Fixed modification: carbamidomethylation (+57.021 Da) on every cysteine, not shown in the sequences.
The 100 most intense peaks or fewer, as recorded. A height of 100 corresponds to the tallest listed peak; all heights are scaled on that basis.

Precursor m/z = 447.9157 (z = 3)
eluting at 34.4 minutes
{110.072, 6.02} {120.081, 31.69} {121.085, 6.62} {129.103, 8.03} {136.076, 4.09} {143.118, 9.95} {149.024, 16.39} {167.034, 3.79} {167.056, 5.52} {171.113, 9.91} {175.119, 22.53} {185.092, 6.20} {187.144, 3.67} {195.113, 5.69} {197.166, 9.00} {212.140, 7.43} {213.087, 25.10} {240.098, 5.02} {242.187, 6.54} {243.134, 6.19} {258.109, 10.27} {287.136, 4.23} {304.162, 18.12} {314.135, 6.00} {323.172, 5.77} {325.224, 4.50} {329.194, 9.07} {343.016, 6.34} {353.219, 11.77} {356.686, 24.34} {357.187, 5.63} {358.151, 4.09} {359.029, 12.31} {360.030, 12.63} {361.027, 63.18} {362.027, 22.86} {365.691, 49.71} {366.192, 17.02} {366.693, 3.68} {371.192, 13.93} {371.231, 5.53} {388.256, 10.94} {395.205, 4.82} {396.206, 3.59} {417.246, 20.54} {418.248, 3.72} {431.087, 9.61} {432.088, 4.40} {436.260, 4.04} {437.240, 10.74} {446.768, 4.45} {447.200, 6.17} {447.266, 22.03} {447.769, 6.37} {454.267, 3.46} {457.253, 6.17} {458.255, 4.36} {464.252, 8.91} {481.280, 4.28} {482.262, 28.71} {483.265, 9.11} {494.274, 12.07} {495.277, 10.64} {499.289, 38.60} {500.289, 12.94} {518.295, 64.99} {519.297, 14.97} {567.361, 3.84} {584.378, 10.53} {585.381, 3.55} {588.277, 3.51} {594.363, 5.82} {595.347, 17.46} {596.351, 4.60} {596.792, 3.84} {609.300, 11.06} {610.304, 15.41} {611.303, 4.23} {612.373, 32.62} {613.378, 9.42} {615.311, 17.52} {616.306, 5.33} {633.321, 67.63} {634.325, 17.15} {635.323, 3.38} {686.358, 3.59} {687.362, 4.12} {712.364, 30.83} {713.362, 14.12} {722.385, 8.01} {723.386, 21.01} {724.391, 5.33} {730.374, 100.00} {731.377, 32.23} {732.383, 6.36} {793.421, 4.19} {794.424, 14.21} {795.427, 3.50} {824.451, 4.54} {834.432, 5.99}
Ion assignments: 175.12 [y1]; 185.09 [int(PD-CO)]; 213.09 [int(PD)]; 240.10 [int(EQ-H2O)]; 242.19 [b2]; 243.13 [int(LE)]; 258.11 [int(EQ)]; 287.14 [y2-NH3]; 304.16 [y2]; 314.14 [int(PDT)]; 353.22 [b3-H2O]; 356.69 [y6-H2O 2+]; 357.19 [y6-H2O 2+ M+1]; 365.69 [y6 2+]; 366.19 [y6 2+ M+1]; 366.69 [y6 2+ M+2]; 371.19 [int(LEQ)]; 371.23 [b3]; 417.25 [y3]; 418.25 [y3 M+1]; 481.28 [b4-H2O]; 482.26 [b4-NH3]; 483.27 [b4-NH3 M+1]; 499.29 [b4]; 500.29 [b4 M+1]; 518.30 [y4]; 519.30 [y4 M+1]; 584.38 [a5]; 585.38 [a5 M+1]; 594.36 [b5-H2O]; 595.35 [b5-NH3]; 596.35 [b5-NH3 M+1]; 612.37 [b5]; 613.38 [b5 M+1]; 615.31 [y5-H2O]; 633.32 [y5]; 634.33 [y5 M+1]; 635.32 [y5 M+2]; 712.36 [y6-H2O]; 713.36 [y6-H2O M+1]; 730.37 [y6]; 731.38 [y6 M+1]; 732.38 [y6 M+2]; 824.45 [b7]
Possible sequences:
1) KLEQLPDTIER (prob. 0.99)
Formula: C58H100N16O20 | Calculated mass: 1340.7300 Da | Intensity explained: 61% | Backbone bonds with an ion: 9 of 10 | Stretches of unproven order: K1-L2

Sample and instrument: The sample originates from Homo sapiens. Ions fragmented via HCD.